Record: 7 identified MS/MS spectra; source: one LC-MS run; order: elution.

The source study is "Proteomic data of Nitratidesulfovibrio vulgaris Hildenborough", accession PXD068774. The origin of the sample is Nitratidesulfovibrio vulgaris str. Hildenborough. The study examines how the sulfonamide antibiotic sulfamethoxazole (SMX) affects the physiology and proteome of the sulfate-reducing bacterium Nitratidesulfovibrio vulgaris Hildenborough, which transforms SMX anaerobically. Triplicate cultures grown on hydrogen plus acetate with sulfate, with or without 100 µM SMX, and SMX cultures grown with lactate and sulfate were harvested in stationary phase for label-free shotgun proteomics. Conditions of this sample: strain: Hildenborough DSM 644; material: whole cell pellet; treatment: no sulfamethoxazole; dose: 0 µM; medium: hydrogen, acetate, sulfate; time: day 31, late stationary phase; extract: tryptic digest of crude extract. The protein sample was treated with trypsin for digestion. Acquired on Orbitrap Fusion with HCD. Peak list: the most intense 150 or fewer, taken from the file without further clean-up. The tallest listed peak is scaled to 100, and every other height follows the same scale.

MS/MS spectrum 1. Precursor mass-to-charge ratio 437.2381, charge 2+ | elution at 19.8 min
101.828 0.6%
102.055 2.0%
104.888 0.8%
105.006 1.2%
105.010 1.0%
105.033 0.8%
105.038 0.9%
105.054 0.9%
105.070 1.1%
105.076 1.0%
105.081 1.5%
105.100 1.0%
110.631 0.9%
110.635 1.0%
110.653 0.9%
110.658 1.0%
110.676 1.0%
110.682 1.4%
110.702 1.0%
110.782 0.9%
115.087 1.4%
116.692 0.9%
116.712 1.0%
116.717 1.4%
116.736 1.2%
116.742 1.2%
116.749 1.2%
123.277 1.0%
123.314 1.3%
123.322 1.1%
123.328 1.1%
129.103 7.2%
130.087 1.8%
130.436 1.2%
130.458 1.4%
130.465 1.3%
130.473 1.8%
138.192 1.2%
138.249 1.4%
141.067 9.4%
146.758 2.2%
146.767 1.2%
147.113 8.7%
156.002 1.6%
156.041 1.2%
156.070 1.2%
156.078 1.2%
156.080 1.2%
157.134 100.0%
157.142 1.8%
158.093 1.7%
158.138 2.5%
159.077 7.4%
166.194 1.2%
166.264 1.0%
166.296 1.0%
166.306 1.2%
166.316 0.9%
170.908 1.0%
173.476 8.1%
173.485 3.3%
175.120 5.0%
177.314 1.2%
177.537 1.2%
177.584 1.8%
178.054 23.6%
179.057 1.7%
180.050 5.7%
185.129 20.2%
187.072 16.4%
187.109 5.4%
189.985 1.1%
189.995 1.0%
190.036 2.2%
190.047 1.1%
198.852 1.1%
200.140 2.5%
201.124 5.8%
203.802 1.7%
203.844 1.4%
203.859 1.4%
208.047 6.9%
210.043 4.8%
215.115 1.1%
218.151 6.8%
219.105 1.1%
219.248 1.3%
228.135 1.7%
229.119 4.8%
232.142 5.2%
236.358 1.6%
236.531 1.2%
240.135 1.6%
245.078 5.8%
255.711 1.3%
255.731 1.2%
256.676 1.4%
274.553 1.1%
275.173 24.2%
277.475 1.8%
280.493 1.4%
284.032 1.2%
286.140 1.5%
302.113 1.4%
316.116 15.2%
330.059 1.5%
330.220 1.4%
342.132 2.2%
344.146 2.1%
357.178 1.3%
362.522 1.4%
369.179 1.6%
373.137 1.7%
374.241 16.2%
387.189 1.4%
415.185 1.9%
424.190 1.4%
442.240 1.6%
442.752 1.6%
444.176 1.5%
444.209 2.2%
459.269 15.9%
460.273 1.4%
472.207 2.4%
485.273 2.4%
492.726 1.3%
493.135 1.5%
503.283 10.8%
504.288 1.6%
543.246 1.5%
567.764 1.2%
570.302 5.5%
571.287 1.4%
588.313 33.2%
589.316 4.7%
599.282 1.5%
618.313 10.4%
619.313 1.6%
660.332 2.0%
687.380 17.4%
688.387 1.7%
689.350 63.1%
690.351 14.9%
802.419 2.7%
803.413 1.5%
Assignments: 102.055 Imm-E, 129.103 y1-H2O, 130.087 y1-NH3, 147.113 y1, 157.134 a2, 158.138 a2 isotope, 159.077 internal-AD-CO, 185.129 b2, 187.072 internal-AD, 200.140 y2-H2O, 201.124 y2-NH3, 218.151 y2, 228.135 internal-VGA, 229.119 internal-EV, 245.078 internal-DE, 275.173 y3, 286.140 internal-EVG, 316.116 internal-ADE, 344.146 internal-DEV, 357.178 internal-EVGA, 374.241 y4, 415.185 internal-ADEV, 485.273 y5-H2O, 503.283 y5, 504.288 y5 isotope, 618.313 y6, 619.313 y6 isotope, 689.350 y7, 690.351 y7 isotope
Plausible peptides:
* AIADEVGAK, probability 99%
Modifications: none
Precursor mass error: +1.5 ppm
Intensity explained: 55%

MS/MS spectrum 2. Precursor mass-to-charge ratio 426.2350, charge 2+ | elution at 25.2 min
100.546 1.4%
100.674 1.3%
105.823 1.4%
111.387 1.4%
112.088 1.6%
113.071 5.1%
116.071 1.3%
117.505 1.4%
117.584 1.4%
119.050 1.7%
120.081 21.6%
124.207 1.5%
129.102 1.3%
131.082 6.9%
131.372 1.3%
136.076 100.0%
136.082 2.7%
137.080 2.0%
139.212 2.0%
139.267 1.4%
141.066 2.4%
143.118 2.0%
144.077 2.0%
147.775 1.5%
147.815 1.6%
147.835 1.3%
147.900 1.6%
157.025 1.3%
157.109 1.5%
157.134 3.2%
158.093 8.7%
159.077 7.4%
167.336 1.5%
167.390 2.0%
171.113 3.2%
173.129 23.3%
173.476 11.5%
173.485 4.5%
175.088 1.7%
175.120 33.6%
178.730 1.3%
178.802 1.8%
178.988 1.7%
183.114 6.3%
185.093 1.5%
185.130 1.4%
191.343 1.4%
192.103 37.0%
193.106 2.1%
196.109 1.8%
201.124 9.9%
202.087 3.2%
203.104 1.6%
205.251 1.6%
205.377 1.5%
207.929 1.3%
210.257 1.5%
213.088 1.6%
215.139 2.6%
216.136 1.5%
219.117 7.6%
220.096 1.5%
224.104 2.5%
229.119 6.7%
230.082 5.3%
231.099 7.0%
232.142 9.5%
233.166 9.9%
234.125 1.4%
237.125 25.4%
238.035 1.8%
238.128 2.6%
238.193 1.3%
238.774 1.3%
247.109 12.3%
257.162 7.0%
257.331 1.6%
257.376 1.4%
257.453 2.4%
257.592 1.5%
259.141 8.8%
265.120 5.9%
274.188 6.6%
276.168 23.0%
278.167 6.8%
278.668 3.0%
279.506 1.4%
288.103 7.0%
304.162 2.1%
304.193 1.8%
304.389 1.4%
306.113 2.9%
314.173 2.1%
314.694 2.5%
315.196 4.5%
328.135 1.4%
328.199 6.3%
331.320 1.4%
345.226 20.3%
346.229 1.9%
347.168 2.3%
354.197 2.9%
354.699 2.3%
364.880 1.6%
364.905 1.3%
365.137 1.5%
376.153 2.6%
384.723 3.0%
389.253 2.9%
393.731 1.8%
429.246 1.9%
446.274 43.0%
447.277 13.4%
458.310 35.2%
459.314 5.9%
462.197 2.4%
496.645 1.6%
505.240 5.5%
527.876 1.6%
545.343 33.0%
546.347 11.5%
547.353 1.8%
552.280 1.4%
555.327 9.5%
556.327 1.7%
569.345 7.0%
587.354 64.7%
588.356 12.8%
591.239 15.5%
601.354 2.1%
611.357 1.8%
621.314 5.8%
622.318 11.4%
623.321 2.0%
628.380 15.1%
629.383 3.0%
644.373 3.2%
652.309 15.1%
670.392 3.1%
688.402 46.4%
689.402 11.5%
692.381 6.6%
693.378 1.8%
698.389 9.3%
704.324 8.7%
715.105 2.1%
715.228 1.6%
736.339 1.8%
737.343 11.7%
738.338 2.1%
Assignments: 112.088 Imm-R-NH3, 136.076 Imm-Y, 137.080 Imm-Y isotope, 143.118 internal-AV-CO, 157.109 y1-H2O, 157.134 internal-LA-CO, 158.093 y1-NH3, 171.113 internal-AV, 175.120 y1, 185.130 internal-LA, 203.104 internal-TE-CO, 213.088 internal-TE-H2O, 231.099 internal-TE, 237.125 a2, 238.128 a2 isotope, 247.109 b2-H2O, 257.162 y2-NH3, 265.120 b2, 274.188 y2, 314.173 internal-ELA, 328.199 y3-NH3, 345.226 y3, 346.229 y3 isotope, 376.153 b3-H2O, 458.310 y4, 459.314 y4 isotope, 569.345 y5-H2O, 587.354 y5, 588.356 y5 isotope, 670.392 y6-H2O, 688.402 y6, 689.402 y6 isotope
Plausible peptides:
* YTELAVR, probability 99%
Modifications: none
Precursor mass error: +0.7 ppm
Intensity explained: 43%
Apparently also in the isolation window: GTM[+15.9949]VGITR, 2+, precursor 425.73. Ions: 159.077 b2, 276.168 y2, 306.113 b3, 389.253 y3, 446.274 y4, 545.343 y5, 692.381 y6

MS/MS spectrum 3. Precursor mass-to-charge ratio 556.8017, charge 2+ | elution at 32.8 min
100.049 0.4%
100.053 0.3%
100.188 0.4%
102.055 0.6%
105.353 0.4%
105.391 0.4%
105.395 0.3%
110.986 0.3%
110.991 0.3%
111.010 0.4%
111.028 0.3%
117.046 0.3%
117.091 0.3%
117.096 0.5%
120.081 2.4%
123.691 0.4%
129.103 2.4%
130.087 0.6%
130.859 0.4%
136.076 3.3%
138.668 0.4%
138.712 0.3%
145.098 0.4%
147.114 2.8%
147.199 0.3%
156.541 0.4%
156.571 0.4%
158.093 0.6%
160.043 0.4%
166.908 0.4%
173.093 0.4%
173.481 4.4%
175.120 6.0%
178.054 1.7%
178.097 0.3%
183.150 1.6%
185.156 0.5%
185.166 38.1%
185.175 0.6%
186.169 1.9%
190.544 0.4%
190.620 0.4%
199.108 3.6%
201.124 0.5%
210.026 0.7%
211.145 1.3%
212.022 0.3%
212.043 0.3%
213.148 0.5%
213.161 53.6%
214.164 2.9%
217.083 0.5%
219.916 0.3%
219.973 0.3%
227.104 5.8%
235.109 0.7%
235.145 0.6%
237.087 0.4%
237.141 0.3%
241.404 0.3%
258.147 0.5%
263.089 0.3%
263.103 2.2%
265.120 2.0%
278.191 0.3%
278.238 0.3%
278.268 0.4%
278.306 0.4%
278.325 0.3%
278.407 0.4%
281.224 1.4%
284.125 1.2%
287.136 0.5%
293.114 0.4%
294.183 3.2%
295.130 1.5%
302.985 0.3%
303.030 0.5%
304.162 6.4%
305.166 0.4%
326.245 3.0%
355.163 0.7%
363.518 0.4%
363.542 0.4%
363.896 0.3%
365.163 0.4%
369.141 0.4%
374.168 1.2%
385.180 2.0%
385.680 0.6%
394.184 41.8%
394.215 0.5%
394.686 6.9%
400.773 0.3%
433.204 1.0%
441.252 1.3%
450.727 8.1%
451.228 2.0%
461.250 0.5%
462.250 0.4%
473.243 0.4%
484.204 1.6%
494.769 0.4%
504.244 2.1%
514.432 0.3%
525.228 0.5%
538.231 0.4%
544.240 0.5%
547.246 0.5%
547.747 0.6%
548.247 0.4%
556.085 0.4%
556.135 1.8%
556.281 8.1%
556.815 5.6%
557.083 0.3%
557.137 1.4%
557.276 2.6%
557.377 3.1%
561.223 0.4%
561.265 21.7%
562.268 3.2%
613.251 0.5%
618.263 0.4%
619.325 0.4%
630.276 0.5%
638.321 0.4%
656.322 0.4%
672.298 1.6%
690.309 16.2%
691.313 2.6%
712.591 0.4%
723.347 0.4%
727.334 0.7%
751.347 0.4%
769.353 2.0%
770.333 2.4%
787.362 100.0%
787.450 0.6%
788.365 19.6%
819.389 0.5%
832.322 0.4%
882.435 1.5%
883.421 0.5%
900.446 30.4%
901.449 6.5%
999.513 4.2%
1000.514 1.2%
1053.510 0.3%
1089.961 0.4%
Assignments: 102.055 Imm-E, 158.093 y1-NH3, 175.120 y1, 183.150 internal-LP-CO, 185.166 a2, 186.169 a2 isotope, 199.108 internal-PE-CO, 211.145 internal-LP, 213.161 b2, 214.164 b2 isotope, 227.104 internal-PE, 284.125 internal-PEG, 287.136 y2-NH3, 304.162 y2, 305.166 y2 isotope, 326.245 b3, 355.163 internal-PEGA, 385.180 y7-H2O++, 385.680 y7-H2O++ isotope, 394.184 y7++, 394.686 y7++ isotope, 433.204 y3, 450.727 y8++, 451.228 y8++ isotope, 484.204 internal-PEGAE, 504.244 y4, 544.240 y5-NH3, 561.265 y5, 562.268 y5 isotope, 613.251 internal-PEGAEE, 672.298 y6-H2O, 690.309 y6, 691.313 y6 isotope, 769.353 y7-H2O, 770.333 y7-NH3, 787.362 y7, 788.365 y7 isotope, 882.435 y8-H2O, 883.421 y8-NH3, 900.446 y8, 901.449 y8 isotope, 999.513 y9, 1000.514 y9 isotope
Plausible peptides:
* IVLPEGAEER, probability 99%
Modifications: none
Precursor mass error: +1.4 ppm
Intensity explained: 82%

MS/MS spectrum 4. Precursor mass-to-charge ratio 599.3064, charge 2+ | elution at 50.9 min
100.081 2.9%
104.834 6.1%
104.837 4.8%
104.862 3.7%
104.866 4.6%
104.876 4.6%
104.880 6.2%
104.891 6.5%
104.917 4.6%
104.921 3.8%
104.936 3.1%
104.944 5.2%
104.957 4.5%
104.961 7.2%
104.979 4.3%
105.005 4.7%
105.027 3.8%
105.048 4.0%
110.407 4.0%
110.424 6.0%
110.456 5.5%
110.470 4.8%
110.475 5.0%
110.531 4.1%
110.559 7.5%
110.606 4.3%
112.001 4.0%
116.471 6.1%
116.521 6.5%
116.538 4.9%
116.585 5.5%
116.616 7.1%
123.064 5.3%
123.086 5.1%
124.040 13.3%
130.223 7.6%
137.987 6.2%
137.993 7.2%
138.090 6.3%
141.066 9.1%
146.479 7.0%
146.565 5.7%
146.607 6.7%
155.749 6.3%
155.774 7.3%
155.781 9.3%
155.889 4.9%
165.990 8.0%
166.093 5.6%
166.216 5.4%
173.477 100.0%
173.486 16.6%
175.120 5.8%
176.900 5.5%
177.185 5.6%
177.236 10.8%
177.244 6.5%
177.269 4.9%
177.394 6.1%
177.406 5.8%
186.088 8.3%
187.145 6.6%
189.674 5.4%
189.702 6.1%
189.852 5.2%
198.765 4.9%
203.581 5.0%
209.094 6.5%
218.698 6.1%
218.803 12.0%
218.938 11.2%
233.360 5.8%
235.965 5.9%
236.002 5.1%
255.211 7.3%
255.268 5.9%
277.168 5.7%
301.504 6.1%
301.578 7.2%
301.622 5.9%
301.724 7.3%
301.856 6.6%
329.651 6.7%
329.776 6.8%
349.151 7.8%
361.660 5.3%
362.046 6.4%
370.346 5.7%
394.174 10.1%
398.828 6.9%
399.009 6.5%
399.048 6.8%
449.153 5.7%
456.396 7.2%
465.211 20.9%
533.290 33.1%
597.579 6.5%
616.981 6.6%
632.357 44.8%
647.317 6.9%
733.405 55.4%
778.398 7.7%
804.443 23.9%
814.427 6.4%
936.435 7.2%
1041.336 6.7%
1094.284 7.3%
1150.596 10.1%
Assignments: 175.120 y1, 209.094 b2, 394.174 b4, 465.211 b5, 533.290 y4, 632.357 y5, 647.317 b7-H2O, 733.405 y6, 804.443 y7
Plausible peptides:
* [-17.0265]-QPANATVMNLR, probability 99%
Modifications: cyclisation to pyroglutamate on the N-terminus
Precursor mass error: +0.9 ppm
Intensity explained: 22%

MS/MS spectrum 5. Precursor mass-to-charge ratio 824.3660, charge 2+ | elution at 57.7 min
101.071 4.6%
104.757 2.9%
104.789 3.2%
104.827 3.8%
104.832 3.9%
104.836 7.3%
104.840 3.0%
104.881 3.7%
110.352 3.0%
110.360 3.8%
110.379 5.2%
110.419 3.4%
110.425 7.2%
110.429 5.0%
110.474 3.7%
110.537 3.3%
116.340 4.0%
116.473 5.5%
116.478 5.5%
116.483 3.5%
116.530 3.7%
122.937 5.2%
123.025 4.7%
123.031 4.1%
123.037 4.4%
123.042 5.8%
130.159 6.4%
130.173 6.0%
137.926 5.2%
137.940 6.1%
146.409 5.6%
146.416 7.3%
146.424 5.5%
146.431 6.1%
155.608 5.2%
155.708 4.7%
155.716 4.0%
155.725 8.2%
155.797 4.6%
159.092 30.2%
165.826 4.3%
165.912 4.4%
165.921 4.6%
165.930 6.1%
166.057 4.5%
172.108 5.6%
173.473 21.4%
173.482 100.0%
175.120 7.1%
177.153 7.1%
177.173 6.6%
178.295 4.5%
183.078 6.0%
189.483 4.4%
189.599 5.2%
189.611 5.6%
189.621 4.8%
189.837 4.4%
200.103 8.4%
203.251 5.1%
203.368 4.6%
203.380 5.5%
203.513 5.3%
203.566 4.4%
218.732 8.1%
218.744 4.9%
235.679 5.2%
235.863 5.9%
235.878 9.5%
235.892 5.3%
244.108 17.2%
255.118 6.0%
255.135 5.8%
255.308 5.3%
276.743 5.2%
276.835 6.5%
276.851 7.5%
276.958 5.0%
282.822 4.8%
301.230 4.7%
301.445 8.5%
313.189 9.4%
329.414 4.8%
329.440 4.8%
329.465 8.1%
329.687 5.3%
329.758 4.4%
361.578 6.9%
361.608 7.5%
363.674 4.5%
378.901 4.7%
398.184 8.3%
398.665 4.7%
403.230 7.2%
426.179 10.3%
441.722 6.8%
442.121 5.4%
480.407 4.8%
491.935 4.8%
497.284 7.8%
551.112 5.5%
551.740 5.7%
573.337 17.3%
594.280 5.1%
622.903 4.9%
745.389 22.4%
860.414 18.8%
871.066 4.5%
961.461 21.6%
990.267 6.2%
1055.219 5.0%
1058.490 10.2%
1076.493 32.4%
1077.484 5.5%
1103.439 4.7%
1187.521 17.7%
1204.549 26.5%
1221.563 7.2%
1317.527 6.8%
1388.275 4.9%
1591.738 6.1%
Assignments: 101.071 Imm-Q, 159.092 Imm-W, 175.120 y1, 183.078 b2-H2O, 403.230 y3, 426.179 b4-H2O, 573.337 y5, 745.389 y7, 860.414 y8, 961.461 y9, 1058.490 y10-H2O, 1076.493 y10, 1187.521 y11-NH3, 1204.549 y11
Plausible peptides:
* EAGWQDTDGDGILDR, probability 99%
Modifications: none
Precursor mass error: +0.1 ppm
Intensity explained: 25%

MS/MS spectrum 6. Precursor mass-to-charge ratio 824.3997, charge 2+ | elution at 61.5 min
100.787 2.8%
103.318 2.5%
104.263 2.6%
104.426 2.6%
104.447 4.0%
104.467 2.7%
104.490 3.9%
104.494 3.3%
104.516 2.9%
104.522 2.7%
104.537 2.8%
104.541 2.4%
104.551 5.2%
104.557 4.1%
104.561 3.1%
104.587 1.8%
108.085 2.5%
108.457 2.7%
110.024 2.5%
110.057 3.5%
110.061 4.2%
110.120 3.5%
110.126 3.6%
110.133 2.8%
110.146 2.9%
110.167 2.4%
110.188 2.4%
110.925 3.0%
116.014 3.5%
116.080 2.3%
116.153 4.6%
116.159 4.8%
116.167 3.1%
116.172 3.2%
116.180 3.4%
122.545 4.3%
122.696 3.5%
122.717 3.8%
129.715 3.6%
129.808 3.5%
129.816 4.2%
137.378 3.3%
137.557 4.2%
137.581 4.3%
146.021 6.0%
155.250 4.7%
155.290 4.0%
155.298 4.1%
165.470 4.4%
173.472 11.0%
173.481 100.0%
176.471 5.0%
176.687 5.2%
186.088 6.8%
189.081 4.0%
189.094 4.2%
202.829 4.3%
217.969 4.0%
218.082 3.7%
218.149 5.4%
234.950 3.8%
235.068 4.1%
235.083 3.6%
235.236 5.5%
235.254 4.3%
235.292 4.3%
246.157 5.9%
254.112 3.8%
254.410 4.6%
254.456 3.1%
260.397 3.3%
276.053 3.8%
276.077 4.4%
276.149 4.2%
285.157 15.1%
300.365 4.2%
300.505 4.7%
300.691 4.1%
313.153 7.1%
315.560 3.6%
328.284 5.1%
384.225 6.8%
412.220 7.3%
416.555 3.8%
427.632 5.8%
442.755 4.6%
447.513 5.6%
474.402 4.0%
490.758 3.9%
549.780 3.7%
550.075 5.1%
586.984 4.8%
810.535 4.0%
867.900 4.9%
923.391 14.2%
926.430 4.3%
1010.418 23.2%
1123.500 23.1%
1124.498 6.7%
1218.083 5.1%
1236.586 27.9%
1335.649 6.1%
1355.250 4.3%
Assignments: 285.157 a4, 313.153 b4, 384.225 a5, 412.220 b5, 923.391 y9, 1010.418 y10, 1123.500 y11, 1124.498 y11 isotope, 1236.586 y12, 1335.649 y13
Plausible peptides:
* SGPAVIISASGMC[+57.0215]NAGR, probability 90%
Modifications: carbamidomethylation on C13
Precursor mass error: -1.2 ppm
Intensity explained: 23%

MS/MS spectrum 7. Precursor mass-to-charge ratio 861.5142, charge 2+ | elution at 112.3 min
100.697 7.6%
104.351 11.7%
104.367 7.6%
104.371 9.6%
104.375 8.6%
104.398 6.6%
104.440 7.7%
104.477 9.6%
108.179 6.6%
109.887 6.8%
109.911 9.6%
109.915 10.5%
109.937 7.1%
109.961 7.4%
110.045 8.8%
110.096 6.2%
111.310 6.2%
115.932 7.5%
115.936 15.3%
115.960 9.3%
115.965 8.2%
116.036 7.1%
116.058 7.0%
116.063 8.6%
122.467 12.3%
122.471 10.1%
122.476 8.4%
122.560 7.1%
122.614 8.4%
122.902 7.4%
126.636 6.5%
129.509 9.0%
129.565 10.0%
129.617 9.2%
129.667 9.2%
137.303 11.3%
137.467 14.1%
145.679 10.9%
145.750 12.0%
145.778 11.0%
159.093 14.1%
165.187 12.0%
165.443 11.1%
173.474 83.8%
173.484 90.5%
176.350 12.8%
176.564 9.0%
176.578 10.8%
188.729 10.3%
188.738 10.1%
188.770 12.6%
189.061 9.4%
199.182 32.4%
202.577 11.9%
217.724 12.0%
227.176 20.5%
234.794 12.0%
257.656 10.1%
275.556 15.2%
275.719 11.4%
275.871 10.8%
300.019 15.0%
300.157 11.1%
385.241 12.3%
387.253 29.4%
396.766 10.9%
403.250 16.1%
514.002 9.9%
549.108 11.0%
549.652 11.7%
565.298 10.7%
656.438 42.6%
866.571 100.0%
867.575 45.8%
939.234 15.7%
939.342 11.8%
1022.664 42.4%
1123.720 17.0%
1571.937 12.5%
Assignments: 159.093 Imm-W, 199.182 a2, 227.176 b2, 300.157 internal-IEG, 656.438 y6, 866.571 y8, 867.575 y8 isotope, 1022.664 y10, 1123.720 y11
Plausible peptides:
* LIEGWTGVPIPILSVK, probability 90%
Modifications: none
Precursor mass error: +0.6 ppm
Intensity explained: 27%